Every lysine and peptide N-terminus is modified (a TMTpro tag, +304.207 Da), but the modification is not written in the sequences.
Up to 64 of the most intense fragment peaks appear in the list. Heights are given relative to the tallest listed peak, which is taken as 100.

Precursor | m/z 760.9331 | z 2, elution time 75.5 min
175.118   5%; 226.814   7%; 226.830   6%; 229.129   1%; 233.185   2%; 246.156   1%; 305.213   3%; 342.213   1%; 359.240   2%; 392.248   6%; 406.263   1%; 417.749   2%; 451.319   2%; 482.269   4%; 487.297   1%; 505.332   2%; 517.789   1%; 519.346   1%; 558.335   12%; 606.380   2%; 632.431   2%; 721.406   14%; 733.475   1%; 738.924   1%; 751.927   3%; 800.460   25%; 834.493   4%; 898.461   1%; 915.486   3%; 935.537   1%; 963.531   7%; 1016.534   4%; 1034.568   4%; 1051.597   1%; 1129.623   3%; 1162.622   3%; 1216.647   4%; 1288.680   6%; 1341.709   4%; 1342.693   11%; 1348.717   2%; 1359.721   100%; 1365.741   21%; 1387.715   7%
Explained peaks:
mz,ion
800.460,y7
721.406,b4
558.335,y5
963.531,b6
392.248,b1
175.118,y1
1016.534,y9
834.493,b5
1034.568,b7
1162.622,b8
915.486,y8
1129.623,y10
751.927,parent-H2O²⁺
305.213,tag ion
505.332,b2
359.240,y3
606.380,b3
342.213,y3-NH3
229.129,y2-NH3
935.537,a6
487.297,y4
898.461,y8-NH3
246.156,y2
Suggested sequence: SLTDLEAQLAR
Confidence in the match: 0.99
Monoisotopic mass: 1519.8531 Da
Bond coverage: 10 of 10
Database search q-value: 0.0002
From protein: Chromosome partition protein Smc (smc, Q6MNS9)
Location: 851-861
Organism: Bdellovibrio bacteriovorus
Stretches of unproven order: none

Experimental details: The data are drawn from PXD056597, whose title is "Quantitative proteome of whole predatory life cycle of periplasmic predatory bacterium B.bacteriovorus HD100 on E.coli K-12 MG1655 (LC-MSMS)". Organism: Bdellovibrio bacteriovorus HD100. Recorded for this sample: strain: HD100 and K-12 MG1655; material: cell pellet; genotype: wild type; medium: Ca/HEPES buffer. Digestion: trypsin. Data acquired on Orbitrap Fusion Lumos.